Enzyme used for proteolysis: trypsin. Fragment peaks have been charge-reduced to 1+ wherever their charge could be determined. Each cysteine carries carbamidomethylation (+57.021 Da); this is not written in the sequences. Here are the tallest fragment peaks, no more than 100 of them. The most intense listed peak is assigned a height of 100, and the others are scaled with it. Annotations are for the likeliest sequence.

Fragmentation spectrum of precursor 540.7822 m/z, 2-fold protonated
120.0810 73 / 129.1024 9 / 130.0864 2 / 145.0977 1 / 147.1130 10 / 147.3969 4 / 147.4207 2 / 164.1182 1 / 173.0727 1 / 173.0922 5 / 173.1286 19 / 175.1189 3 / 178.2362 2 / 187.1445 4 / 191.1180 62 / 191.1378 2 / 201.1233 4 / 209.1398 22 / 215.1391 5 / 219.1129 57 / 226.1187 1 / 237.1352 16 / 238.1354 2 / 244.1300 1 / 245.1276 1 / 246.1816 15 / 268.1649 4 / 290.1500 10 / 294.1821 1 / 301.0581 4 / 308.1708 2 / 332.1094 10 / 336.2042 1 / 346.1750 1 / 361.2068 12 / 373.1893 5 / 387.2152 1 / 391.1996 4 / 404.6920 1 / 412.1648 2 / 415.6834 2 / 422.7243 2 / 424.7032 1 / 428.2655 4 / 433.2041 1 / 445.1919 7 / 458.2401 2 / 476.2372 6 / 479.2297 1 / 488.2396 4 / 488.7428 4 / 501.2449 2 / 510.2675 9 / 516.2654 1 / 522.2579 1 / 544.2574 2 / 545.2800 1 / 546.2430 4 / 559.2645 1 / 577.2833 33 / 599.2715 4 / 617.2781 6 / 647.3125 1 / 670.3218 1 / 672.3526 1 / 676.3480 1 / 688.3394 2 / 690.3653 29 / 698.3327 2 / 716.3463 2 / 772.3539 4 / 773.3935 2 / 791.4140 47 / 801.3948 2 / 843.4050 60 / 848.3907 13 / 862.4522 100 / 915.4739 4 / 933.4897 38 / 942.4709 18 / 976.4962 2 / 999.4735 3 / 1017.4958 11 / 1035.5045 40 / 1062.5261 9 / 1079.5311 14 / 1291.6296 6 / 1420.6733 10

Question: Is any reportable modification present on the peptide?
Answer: No, nothing to report.

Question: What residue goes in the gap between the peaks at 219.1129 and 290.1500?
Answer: With a residue mass of 71.0371, alanine (A) matches the gap of 71.0371.

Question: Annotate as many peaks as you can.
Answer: 147.1130 (y1) | 246.1816 (y2) | 361.2068 (y3) | 476.2372 (y4) | 577.2833 (y5) | 690.3653 (y6) | 791.4140 (y7) | 862.4522 (y8) | 933.4897 (y9) | 219.1129 (b2) | 290.1500 (b3) | 391.1996 (b4) | 129.1024 (y1-H2O) | 130.0864 (y1-NH3) | 672.3526 (y6-H2O) | 422.7243 (y8-H2O++) | 915.4739 (y9-H2O) | 458.2401 (y9-H2O++) | 373.1893 (b4-H2O) | 191.1180 (a2) | 145.0977 (int AT-CO) | 173.0922 (int AT) | 187.1445 (int TL-CO) | 215.1391 (int TL) | 226.1187 (int AAT-H2O) | 244.1300 (int AAT) | 332.1094 (int TDD) | 445.1919 (int LTDD) | 120.0810 (Imm-F)

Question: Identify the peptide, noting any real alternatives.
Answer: FAATLTDDVK (near certain)

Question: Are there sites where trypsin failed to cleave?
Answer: There are none.

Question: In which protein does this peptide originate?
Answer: Mesencephalic astrocyte-derived neurotrophic factor homolog (LOC113492134, A0A7E5VAF4, Trichoplusia ni), residues 37 to 46.

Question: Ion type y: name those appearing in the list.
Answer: y1, y2, y3, y4, y5, y6, y7, y8 and y9.